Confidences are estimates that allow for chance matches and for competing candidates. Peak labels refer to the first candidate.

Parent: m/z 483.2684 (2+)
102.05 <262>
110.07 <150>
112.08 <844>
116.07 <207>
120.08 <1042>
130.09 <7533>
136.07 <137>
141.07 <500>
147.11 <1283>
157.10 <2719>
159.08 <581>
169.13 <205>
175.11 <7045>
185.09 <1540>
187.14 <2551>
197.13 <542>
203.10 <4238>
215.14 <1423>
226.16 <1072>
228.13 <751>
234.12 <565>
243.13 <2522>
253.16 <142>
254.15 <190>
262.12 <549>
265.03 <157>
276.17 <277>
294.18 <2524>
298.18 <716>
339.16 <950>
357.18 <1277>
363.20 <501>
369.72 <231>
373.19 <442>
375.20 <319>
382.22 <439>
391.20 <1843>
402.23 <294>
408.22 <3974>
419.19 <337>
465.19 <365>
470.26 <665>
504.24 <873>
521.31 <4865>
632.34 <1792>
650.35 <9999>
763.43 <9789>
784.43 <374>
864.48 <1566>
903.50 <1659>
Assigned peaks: 147.11 y1 | 294.18 y2 | 408.22 y3 | 521.31 y4 | 650.35 y5 | 763.43 y6 | 382.22 y6^2 | 864.48 y7 | 203.10 b2 | 130.09 y1-NH3 | 276.17 y2-H2O | 391.20 y3-NH3 | 632.34 y5-H2O | 185.09 b2-H2O | 298.18 b3-H2O | 175.11 a2 | 187.14 TI-CO internal | 197.13 TI-H2O internal | 215.14 TI internal | 228.13 IN internal | 234.12 NF-CO internal | 243.13 IE internal | 262.12 NF internal | 339.16 EIN-H2O internal | 357.18 EIN internal | 375.20 INF internal | 470.26 IEIN internal | 102.05 imm E
Sequence: TTIEINFK (secure, 99%)
Modifications: none
Monoisotopic mass: 964.5229 Da
Matched intensity: 85%
Bonds covered: 7 of 7
Residues whose order the peaks leave open: none

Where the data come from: Digestion protease: trypsin.